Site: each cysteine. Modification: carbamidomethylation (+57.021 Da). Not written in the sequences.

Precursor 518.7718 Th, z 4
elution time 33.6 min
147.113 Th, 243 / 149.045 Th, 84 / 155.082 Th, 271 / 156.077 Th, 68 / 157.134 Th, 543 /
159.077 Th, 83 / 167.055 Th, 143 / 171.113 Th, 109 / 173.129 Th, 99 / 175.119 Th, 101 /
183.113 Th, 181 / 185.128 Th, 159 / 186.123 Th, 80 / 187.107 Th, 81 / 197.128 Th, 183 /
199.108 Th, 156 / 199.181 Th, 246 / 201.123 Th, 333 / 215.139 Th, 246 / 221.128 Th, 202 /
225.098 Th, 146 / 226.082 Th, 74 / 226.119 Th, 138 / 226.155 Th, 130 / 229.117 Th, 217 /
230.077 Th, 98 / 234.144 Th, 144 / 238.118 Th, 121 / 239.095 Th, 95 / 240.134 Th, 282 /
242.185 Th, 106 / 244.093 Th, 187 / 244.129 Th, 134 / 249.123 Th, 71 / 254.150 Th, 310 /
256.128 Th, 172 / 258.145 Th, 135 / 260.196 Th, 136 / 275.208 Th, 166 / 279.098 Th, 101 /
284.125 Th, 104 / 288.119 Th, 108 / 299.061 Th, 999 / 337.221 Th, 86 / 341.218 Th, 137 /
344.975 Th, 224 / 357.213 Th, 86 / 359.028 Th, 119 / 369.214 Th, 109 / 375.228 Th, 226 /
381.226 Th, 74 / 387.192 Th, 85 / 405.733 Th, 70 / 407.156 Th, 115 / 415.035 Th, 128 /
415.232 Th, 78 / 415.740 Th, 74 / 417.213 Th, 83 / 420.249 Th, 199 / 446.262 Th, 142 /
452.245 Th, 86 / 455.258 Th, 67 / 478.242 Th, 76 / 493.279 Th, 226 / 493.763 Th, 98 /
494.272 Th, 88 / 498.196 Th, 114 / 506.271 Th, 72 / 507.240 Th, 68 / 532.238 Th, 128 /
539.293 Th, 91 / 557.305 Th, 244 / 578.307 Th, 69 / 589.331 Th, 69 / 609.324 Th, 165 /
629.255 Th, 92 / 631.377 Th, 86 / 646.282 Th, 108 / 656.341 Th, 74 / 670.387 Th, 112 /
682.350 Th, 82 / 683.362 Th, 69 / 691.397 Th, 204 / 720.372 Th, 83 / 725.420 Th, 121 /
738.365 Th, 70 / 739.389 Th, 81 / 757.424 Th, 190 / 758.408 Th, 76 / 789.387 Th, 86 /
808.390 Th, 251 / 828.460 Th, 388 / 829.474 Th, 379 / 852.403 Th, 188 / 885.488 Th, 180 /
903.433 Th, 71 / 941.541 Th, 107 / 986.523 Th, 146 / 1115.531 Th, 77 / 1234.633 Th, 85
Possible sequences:
1. EKPGVYDNVELASLHSVSK: confident
Calculated mass: 2071.0586 Da
Precursor mass error: -0.2 ppm
Share of listed intensity explained: 18%
Backbone bonds with an ion: 11 of 18
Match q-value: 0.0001
Protein: Glutamate pyruvate transaminase (MMYC01_200025, A0A150ASR7)
Position in protein: 288-306
Protein's organism: Madurella mycetomatis
Precursor neutral mass: 2071.058 Da
Order taken from the database: E1-K2, P3-D7, V9-E10, S16-V17
Peaks accounted for: 147.113 -> y1; 234.144 -> y2; 240.134 -> b2-H2O; 258.145 -> b2; 405.733 -> y8-H2O 2+; 420.249 -> y4; 493.279 -> b5-H2O; 539.293 -> y5-H2O; 557.305 -> y5; 656.341 -> b6-H2O; 670.387 -> y6; 757.424 -> y7; 789.387 -> b7; 828.460 -> y8; 903.433 -> b8; 941.541 -> y9

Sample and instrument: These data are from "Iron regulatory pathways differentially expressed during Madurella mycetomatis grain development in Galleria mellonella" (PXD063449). Species: Madurella mycetomatis. Recorded for this sample: strain: MM55; material: mycelia; treatment: iron limitation; time: 7 days; medium: iron-deplete yeast nitrogen base with glucose and glutamine, pH 6.5; extract: SDS lysate, FASP tryptic digest. Protein cleavage by trypsin. Instrument: Q Exactive, HCD.